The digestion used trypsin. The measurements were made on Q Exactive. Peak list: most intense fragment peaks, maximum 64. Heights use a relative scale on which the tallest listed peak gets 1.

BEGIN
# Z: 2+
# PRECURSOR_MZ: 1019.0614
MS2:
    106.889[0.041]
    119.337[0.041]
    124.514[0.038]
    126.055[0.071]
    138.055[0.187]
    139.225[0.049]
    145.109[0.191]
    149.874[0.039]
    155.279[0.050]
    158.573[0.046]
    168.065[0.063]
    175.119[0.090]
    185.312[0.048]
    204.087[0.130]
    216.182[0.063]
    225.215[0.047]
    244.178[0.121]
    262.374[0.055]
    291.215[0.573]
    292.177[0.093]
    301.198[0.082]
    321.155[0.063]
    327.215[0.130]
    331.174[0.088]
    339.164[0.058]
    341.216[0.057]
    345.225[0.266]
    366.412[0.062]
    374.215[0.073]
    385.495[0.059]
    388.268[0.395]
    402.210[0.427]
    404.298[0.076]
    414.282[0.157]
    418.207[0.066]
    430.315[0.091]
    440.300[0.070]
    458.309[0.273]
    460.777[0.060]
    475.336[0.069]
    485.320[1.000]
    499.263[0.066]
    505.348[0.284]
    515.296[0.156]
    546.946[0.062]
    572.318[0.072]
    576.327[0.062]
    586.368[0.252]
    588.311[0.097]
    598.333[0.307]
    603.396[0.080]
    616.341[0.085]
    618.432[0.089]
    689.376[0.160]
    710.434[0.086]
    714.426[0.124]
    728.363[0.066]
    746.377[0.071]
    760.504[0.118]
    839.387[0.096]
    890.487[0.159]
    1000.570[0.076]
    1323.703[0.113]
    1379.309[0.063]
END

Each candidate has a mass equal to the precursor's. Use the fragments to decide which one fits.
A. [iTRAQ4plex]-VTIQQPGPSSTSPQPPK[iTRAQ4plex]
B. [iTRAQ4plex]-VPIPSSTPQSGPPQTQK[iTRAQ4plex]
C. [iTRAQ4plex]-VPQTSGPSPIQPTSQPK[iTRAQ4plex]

Select A ([iTRAQ4plex]-VTIQQPGPSSTSPQPPK[iTRAQ4plex]).

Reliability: 99%
Annotation: y3 (485.320); y1 (291.215); y2 (388.268); b3 (458.309); b2 (345.225); b4 (586.368); cleaved tag (145.109); b2-H2O (327.215); b5 (714.426); b1 (244.178); y12 (1323.703); a3 (430.315); y5 (710.434); b3-H2O (440.300); a1 (216.182); int PGPS (339.164)